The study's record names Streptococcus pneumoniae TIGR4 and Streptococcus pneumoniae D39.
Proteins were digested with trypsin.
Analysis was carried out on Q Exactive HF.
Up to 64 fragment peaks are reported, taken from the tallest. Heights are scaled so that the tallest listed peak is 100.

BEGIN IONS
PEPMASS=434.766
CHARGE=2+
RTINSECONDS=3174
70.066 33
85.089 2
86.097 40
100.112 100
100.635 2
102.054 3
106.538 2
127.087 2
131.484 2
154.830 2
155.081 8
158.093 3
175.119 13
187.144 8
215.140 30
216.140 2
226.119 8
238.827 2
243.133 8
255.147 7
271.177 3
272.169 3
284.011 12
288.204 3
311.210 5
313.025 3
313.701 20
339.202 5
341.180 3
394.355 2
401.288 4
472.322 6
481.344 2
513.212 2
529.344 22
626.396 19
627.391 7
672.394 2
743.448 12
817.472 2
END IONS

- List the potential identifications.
  IEPGAIIR
Conf.: 99%

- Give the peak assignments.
  70.066 P immonium, 86.097 L/I immonium, 102.054 E immonium, 127.087 int PG-CO, 155.081 int PG, 158.093 y1-NH3, 175.119 y1, 215.140 a2, 216.140 a2+i, 226.119 int PGA, 243.133 b2, 271.177 y2-NH3, 288.204 y2, 313.701 y6^2, 339.202 int PGAI, 401.288 y3, 472.322 y4, 529.344 y5, 626.396 y6

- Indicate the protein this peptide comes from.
  2,3,4,5-tetrahydropyridine-2,6-dicarboxylate N-acetyltransferase (dapH, Q04I77, Streptococcus pneumoniae), residues 90 to 97.